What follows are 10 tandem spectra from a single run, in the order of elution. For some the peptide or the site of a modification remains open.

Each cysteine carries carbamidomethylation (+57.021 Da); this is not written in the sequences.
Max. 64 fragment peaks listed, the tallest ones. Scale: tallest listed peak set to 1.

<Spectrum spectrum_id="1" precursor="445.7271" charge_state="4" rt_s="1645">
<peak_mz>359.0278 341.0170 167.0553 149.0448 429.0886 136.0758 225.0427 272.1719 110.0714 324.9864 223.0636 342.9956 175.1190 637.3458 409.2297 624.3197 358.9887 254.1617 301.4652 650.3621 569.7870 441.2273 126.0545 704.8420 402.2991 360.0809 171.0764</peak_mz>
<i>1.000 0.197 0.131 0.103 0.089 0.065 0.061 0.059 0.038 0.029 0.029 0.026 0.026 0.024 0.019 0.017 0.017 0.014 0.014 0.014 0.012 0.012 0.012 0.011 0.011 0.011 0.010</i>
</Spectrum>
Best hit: QSYQPRPALDSQHPR 90%
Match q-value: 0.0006
Annotation: 175.12: y_1 | 272.17: y_2 | 409.23: y_3 | 624.32: y_5 | 637.35: y_11++ | 254.16: y_2-H2O | 569.79: b_10-H2O++ | 441.23: p-H2O++++ | 110.07: H immonium | 136.08: Y immonium

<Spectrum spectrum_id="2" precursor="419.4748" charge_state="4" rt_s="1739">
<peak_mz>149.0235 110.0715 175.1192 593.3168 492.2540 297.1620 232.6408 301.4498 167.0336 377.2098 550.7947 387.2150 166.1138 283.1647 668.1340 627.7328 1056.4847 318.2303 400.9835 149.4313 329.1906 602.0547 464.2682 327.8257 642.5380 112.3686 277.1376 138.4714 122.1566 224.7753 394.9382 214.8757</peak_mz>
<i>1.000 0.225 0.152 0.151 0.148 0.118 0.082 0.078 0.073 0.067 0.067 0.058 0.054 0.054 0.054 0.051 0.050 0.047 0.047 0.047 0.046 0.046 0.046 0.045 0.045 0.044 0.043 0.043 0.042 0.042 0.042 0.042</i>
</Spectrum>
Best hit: HRVAEVTEAHVDRR 90%
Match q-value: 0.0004
Annotation: 175.12: y_1 | 166.11: y_2++ | 377.21: y_6++ | 492.25: y_8++ | 232.64: b_4++ | 593.32: b_5 | 297.16: b_5++ | 277.14: b_2-NH3 | 110.07: H immonium

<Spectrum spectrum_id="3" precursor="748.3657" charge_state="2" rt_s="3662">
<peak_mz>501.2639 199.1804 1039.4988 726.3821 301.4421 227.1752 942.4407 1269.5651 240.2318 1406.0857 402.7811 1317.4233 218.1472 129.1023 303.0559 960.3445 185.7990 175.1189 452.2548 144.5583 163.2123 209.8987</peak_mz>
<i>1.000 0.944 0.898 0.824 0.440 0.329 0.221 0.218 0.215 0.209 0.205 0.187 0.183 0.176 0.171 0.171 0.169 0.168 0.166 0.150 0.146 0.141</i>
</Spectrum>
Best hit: ILDDPSEPQPGEAK 90%
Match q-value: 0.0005; Source protein: carnitine O-palmitoyltransferase (CPT1A, A0A0B8RVZ5)
Annotation: 218.15: y_2 | 501.26: y_5 | 726.38: y_7 | 942.44: y_9 | 1039.50: y_10 | 1269.57: y_12 | 227.18: b_2 | 129.10: y_1-H2O | 199.18: a_2

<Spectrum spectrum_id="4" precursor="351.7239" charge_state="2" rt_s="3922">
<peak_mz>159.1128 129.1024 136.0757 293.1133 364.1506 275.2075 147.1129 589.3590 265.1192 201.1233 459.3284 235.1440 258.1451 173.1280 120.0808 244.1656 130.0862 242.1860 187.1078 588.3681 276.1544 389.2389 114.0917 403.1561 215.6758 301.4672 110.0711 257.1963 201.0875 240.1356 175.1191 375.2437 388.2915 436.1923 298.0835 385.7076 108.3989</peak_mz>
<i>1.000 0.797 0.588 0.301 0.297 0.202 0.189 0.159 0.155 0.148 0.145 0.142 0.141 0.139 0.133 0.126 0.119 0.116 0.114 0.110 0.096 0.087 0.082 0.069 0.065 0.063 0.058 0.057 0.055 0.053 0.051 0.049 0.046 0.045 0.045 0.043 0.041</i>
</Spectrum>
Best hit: ISLISGI 15% / LSILSGL 15% / LSLLSGL 15% / ISLLSGL 15%
Annotation for the leading candidate: 276.15: y_3 | 389.24: y_4 | 589.36: y_6 | 201.12: b_2 | 114.09: y_1-H2O | 258.15: y_3-H2O | 173.13: a_2

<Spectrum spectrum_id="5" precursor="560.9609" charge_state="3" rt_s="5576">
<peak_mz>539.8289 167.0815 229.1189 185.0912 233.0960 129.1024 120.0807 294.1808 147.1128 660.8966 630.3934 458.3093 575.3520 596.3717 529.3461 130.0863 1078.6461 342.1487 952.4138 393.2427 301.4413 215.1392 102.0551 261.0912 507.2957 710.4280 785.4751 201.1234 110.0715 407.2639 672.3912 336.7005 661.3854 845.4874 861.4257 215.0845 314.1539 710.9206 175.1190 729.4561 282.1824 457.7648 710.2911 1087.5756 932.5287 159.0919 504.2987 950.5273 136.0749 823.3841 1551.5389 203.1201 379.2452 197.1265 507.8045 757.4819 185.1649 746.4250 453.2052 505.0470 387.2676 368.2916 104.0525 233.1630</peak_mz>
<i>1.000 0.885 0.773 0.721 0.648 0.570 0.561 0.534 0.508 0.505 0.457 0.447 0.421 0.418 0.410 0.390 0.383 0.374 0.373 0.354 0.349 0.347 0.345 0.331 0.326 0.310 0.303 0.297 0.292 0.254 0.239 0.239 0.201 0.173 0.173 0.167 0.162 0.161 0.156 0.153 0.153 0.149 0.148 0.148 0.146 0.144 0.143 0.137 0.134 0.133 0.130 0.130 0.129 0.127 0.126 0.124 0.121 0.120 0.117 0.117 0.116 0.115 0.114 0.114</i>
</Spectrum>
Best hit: LDSHPCLEVTAAVLR 99%
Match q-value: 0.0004
Annotation: 175.12: y_1 | 387.27: y_3 | 458.31: y_4 | 529.35: y_5 | 630.39: y_6 | 729.46: y_7 | 229.12: b_2 | 453.21: b_4 | 710.29: b_6 | 823.38: b_7 | 952.41: b_8 | 201.12: a_2 | 102.06: E immonium | 110.07: H immonium

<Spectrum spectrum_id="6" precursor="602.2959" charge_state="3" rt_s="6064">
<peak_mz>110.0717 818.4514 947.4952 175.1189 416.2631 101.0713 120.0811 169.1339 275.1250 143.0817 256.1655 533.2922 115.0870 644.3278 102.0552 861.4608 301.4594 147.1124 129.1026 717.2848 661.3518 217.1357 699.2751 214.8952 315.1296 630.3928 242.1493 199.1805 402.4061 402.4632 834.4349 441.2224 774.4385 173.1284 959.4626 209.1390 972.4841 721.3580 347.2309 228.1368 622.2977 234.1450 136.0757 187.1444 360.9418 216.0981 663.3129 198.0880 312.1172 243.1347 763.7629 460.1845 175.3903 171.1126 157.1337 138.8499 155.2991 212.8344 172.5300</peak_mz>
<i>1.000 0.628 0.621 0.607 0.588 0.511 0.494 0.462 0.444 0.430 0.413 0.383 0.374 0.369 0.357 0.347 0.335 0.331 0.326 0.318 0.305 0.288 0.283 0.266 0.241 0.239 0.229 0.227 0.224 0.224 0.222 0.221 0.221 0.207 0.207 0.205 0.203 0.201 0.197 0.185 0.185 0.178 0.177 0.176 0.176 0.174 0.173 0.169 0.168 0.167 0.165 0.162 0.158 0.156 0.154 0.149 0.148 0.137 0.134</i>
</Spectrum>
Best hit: QAEMEGAVQSIQGELSK 99%
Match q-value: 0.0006
Annotation: 147.11: y_1 | 234.15: y_2 | 347.23: y_3 | 533.29: y_5 | 661.35: y_6 | 774.44: y_7 | 861.46: y_8 | 460.18: b_4 | 717.28: b_7 | 129.10: y_1-H2O | 644.33: y_6-NH3 | 312.12: b_3-NH3 | 699.28: b_7-H2O | 101.07: a_1 | 315.13: internal-QGE | 102.06: E immonium

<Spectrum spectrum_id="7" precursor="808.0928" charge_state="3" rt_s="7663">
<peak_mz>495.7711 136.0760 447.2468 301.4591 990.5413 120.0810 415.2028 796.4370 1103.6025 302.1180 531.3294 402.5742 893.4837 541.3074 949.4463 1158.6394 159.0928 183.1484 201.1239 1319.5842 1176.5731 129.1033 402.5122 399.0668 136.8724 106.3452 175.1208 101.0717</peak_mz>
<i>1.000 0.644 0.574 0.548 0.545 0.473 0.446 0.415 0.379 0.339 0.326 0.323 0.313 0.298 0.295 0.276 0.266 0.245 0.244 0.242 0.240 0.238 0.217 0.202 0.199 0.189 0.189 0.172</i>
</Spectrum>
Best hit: LLEGDTSLLFSSPAPPPSAPTAPR selected as M+1 90%
Annotation: 175.12: y_1 | 541.31: y_5 | 796.44: y_8 | 893.48: y_9 | 447.25: y_9++ | 990.54: y_10 | 495.77: y_10++ | 1158.64: y_12 | 201.12: internal-SL | 120.08: F immonium

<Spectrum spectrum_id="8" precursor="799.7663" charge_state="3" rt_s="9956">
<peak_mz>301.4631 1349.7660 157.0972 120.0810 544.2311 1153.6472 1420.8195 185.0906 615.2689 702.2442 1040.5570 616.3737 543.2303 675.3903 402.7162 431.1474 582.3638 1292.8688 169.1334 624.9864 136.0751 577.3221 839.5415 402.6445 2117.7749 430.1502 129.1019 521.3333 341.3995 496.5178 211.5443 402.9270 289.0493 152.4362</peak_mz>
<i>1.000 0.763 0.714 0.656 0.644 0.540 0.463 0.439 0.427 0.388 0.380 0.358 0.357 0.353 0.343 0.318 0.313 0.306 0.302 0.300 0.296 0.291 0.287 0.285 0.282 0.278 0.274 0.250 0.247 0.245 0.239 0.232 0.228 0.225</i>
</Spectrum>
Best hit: SPPSSQVFFAPVLDAIHGSLSLK 60%
Annotation: 1040.56: y_10 | 1153.65: y_11 | 577.32: y_11++ | 1349.77: y_13 | 675.39: y_13++ | 1420.82: y_14 | 185.09: b_2 | 129.10: y_1-H2O | 157.10: a_2 | 120.08: F immonium

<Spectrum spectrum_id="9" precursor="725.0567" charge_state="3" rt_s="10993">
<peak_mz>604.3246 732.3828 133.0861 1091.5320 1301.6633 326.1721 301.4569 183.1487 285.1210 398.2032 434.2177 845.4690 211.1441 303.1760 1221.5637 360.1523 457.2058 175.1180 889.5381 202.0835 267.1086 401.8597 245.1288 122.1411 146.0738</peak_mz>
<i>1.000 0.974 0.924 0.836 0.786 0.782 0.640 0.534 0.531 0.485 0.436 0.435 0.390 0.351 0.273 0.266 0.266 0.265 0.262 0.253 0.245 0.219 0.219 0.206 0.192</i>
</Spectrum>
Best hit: NSTIVFPLPIDMLQGIMGAR 90%
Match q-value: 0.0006
Annotation: 175.12: y_1 | 303.18: y_3 | 434.22: y_4 | 604.32: y_6 | 732.38: y_7 | 845.47: y_8 | 1091.53: y_10 | 1301.66: y_12 | 202.08: b_2 | 285.12: b_3-H2O | 398.20: b_4-H2O | 183.15: internal-PL-CO | 211.14: internal-PL | 245.13: internal-FP | 326.17: internal-PID

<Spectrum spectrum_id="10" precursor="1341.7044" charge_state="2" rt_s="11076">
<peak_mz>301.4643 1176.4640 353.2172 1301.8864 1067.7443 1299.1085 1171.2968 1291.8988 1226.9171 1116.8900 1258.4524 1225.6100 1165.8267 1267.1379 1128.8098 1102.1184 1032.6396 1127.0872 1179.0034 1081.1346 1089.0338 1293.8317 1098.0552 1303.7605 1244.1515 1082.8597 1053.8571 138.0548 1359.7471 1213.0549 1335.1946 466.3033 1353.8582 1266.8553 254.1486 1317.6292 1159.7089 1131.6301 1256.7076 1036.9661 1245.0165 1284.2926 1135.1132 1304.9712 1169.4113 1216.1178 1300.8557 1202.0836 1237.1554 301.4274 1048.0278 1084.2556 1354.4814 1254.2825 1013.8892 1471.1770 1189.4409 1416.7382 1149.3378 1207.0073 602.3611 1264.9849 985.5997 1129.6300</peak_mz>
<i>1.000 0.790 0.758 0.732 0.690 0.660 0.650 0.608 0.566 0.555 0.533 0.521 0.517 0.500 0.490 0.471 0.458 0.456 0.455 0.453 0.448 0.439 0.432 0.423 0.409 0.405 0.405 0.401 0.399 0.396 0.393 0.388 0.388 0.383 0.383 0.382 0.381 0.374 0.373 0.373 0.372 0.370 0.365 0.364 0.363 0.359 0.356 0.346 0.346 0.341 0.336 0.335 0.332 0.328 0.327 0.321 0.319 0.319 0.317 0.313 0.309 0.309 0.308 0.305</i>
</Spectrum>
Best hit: VPGVVLSQEEVEGELAELAMGLLGSR 60%
Annotation: 602.36: y_6 | 1416.74: y_14 | 254.15: b_3 | 353.22: b_4

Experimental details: The biological source of the sample is Sus scrofa domesticus. Protease for the digest: trypsin. MS2 spectra: HCD, acquired on Q Exactive HF.